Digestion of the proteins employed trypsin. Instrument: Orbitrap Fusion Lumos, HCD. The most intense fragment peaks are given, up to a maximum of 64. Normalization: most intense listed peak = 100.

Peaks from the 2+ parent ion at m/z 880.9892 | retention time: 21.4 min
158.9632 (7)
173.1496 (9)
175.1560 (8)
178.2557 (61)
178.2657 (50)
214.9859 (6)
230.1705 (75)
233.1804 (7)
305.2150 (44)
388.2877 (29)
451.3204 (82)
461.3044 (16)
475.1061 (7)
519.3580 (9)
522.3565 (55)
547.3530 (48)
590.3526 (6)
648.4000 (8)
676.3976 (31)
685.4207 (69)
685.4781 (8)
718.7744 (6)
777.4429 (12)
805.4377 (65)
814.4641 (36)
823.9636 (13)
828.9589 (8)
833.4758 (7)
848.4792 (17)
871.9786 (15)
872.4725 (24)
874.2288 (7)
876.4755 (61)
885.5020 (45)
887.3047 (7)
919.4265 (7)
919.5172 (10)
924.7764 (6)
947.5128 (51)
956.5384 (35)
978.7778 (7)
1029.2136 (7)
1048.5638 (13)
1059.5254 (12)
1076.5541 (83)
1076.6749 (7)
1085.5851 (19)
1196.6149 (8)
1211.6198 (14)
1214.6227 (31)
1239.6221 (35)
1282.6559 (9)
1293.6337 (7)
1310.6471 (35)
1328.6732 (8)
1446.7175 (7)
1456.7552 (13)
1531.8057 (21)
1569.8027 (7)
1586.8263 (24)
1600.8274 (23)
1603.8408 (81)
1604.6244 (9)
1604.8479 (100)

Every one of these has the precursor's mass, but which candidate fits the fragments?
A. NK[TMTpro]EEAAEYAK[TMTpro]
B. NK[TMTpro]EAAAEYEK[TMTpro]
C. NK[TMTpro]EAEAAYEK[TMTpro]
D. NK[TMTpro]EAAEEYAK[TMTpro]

A, peptide NK[TMTpro]EEAAEYAK[TMTpro].

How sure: very strong
Peak identities: 305.22 is whole tag, 451.32 is y(1), 519.36 is a(2), 522.36 is y(2), 547.35 is b(2), 648.40 is a(3), 676.40 is b(3), 685.42 is y(3), 777.44 is a(4), 805.44 is b(4), 814.46 is y(4), 823.96 is y(9)(2+), 848.48 is a(5), 871.98 is precursor-H2O(2+), 872.47 is precursor-NH3(2+), 876.48 is b(5), 885.50 is y(5), 919.52 is a(6), 947.51 is b(6), 956.54 is y(6), 1048.56 is a(7), 1059.53 is b(7)-NH3, 1076.55 is b(7), 1085.59 is y(7), 1196.61 is y(8)-H2O, 1211.62 is a(8), 1214.62 is y(8), 1239.62 is b(8), 1282.66 is a(9), 1293.63 is b(9)-NH3, 1310.65 is b(9)